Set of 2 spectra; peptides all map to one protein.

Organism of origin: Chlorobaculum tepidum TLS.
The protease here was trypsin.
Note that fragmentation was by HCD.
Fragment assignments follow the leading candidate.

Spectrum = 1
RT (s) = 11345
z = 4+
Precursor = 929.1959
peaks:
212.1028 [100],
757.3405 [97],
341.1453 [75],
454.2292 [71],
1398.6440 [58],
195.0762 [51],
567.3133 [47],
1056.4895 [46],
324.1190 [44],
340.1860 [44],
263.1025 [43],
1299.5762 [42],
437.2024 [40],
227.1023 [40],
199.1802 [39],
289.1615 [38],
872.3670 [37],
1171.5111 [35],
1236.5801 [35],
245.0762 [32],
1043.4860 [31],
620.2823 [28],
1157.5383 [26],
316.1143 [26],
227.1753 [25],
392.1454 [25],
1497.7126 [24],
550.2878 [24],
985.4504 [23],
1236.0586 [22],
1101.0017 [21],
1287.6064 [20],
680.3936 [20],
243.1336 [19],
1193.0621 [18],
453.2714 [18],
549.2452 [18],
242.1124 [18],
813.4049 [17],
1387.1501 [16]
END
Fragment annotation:
| m/z | ion |
|---|---|
| 195.0762 | b2-17 |
| 199.1802 | internal LL-28 |
| 212.1028 | b2 |
| 227.1023 | internal PE |
| 227.1753 | internal LL |
| 243.1336 | internal EL |
| 245.0762 | internal DE |
| 263.1025 | internal FD |
| 289.1615 | y2 |
| 316.1143 | internal DEA |
| 324.1190 | b3-17 |
| 340.1860 | internal PEL |
| 341.1453 | b3 |
| 392.1454 | internal FDE |
| 437.2024 | b4-17 |
| 453.2714 | internal PELL |
| 454.2292 | b4 |
| 549.2452 | y4 |
| 550.2878 | b5-17 |
| 567.3133 | b5 |
| 620.2823 | y5 |
| 680.3936 | b6 |
| 757.3405 | y6 |
| 813.4049 | y14^2 |
| 872.3670 | y7 |
| 985.4504 | y8 |
| 1056.4895 | y9 |
| 1171.5111 | y10 |
| 1299.5762 | y11 |
| 1398.6440 | y12 |
| 1497.7126 | y13 |
Shortlist:
1) NPELLIFDEATSALDNESEKVVQDAIDHAMENR, 99%

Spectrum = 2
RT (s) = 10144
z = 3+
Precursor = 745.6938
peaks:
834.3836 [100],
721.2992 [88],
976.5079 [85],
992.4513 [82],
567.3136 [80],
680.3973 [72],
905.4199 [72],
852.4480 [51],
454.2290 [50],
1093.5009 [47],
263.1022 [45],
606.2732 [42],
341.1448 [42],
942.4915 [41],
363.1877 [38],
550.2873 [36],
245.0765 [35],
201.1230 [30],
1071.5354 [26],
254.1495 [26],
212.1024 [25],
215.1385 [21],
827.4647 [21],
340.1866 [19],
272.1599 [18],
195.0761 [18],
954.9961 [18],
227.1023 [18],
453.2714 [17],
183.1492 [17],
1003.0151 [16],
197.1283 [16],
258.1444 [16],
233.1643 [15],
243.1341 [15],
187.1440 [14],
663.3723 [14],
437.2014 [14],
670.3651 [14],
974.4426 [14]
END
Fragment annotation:
| m/z | ion |
|---|---|
| 195.0761 | b2-17 |
| 212.1024 | b2 |
| 215.1385 | internal EL-28 |
| 227.1023 | internal PE |
| 243.1341 | internal EL |
| 245.0765 | internal DE |
| 254.1495 | internal SAL-18 |
| 258.1444 | y2-18 |
| 263.1022 | internal FD |
| 272.1599 | internal SAL |
| 340.1866 | internal PEL |
| 341.1448 | b3 |
| 363.1877 | y3 |
| 437.2014 | b4-17 |
| 453.2714 | internal PELL |
| 454.2290 | b4 |
| 550.2873 | b5-17 |
| 567.3136 | b5 |
| 606.2732 | y5 |
| 663.3723 | b6-17 |
| 680.3973 | b6 |
| 721.2992 | y6 |
| 827.4647 | b7 |
| 834.3836 | y7 |
| 905.4199 | y8 |
| 942.4915 | b8 |
| 974.4426 | y9-18 |
| 992.4513 | y9 |
| 1071.5354 | b9 |
| 1093.5009 | y10 |
Shortlist:
1) NPELLIFDEATSALDNESEK, 99%

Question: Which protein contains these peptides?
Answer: ABC transporter, ATP-binding protein (CT0215, Q8KFV5).

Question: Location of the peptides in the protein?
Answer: NPELLIFDEATSALDNESEK (527-546), NPELLIFDEATSALDNESEKVVQDAIDHAMENR (527-559).

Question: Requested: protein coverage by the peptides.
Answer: They account for 33 of the protein's 620 residues (5%).